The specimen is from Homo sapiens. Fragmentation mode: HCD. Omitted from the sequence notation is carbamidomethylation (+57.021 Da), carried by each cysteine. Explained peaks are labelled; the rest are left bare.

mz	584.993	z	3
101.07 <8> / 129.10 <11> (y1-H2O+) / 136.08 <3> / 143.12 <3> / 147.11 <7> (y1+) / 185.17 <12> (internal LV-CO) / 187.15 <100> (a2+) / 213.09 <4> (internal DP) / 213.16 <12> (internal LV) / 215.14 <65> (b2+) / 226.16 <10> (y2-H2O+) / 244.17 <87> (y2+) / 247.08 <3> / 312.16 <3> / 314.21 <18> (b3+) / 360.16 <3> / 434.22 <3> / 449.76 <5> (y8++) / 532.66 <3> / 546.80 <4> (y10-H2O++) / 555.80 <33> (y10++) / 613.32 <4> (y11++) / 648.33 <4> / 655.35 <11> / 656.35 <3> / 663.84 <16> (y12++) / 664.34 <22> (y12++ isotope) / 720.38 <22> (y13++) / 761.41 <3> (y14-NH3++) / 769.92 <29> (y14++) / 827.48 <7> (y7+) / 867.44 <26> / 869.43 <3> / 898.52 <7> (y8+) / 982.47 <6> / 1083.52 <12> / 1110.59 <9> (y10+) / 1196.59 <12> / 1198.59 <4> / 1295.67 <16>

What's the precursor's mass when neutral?
1751.957 Da, found by subtracting 1.00728 from the m/z and multiplying the difference by 3.

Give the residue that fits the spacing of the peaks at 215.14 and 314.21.
Observed difference: 99.07. Matching residue: valine (V). Residue mass: 99.07.

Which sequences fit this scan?
TLVLTDPDAPSRKDPK
Assignment confidence: 99%
Not ruled out: none in contention